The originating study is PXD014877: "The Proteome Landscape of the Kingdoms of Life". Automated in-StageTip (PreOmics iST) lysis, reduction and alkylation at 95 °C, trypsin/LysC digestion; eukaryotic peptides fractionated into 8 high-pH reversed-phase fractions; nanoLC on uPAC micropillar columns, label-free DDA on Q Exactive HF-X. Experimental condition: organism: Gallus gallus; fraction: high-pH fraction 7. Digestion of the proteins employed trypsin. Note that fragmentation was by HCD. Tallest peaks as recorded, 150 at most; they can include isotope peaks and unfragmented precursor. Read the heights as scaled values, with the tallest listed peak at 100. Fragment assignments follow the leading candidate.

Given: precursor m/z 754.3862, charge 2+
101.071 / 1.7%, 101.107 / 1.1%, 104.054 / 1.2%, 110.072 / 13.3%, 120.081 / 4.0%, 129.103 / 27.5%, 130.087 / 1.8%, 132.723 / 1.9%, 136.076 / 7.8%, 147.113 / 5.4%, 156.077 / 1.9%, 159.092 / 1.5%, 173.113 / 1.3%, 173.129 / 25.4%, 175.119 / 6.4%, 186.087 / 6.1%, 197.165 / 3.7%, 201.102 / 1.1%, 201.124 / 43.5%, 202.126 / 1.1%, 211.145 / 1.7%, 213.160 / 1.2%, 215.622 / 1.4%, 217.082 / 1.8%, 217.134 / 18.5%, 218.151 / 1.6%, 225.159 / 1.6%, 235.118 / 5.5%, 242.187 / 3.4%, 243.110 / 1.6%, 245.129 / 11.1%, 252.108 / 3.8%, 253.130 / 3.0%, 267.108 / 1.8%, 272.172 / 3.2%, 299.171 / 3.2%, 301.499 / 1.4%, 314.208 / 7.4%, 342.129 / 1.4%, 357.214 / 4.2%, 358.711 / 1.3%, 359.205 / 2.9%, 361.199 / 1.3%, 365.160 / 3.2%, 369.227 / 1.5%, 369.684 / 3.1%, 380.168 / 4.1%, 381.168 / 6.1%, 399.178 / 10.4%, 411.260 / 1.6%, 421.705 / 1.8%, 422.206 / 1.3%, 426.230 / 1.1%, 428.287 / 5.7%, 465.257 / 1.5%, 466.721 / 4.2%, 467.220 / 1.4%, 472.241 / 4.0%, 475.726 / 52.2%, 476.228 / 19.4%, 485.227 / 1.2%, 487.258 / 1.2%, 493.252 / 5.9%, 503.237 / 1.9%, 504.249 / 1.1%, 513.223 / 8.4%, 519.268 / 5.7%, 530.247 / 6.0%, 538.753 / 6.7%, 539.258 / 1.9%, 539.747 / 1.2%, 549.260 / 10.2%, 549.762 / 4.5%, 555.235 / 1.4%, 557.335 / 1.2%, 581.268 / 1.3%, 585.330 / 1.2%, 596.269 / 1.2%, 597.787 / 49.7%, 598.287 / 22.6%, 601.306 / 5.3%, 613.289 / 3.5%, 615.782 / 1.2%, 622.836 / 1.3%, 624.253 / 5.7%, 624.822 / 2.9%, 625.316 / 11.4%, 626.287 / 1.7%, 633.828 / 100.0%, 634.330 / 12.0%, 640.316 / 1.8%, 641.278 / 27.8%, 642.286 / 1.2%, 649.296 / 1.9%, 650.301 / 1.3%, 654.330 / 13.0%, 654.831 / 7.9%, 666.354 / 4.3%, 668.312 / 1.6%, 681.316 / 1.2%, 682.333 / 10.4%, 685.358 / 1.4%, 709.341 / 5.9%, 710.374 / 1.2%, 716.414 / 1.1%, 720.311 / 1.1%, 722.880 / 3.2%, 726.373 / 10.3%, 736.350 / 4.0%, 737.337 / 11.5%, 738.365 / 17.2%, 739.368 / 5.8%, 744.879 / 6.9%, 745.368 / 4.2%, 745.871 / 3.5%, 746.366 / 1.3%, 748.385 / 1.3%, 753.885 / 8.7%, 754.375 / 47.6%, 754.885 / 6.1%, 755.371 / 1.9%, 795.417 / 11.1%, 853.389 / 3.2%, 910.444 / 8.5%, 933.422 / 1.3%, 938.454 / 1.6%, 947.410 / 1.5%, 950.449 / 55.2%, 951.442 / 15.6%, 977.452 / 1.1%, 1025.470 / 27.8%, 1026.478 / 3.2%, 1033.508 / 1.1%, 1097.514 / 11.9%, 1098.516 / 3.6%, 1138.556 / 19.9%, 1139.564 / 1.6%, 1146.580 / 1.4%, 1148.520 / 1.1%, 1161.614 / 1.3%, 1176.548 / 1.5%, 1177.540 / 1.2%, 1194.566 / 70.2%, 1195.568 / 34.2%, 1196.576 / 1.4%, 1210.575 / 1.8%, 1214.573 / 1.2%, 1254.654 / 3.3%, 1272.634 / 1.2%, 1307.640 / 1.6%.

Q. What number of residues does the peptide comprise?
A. Length: 13 residues.

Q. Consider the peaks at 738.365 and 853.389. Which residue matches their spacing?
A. Difference 115.024, in line with aspartate (D) (residue mass 115.027).

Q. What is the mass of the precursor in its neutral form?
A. Subtract 1.00728 from the m/z and multiply the result by 2: 1506.758 Da.

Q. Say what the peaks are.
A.
y1 175.119
y2 272.172
y3 359.205
y4 487.258
y5 601.306
y6 738.365
y6²⁺ 369.684
y7 853.389
y8 950.449
y8²⁺ 475.726
y9 1097.514
y9²⁺ 549.260
y10 1194.566
y10²⁺ 597.787
y11 1307.640
y11²⁺ 654.330
b2 201.124
b3 314.208
b4 411.260
y8-NH3 933.422
y8-H2O²⁺ 466.721
y10-H2O 1176.548
a2 173.129
int(IP) 211.145
int(PF-CO) 217.134
int(NQ) 243.110
int(PF) 245.129
int(HN) 252.108
int(HNQ) 380.168
immonium Q 101.071
immonium H 110.072
immonium F 120.081
b2+i 202.126
y8-H2O²⁺+i 467.220
y8²⁺+i 476.228
y9²⁺+i 549.762
y10²⁺+i 598.287
y11²⁺+i 654.831
y6+i 739.368
y9+i 1098.516
y10+i 1195.568
y10+2i 1196.576

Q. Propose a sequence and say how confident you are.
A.
#1 SIIPFPDHNQSPR, almost certain

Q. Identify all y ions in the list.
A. y1, y2, y3, y4, y5, y6, y7, y8, y9, y10 and y11.

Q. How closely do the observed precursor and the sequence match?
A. Calculated m/z: 754.3862; error: -0.1 ppm.

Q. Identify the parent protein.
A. DNA-directed RNA polymerase II subunit 2 (NRPB2, P38420, Arabidopsis thaliana), residues 717 to 729 (other genes whose proteins hold it: 27).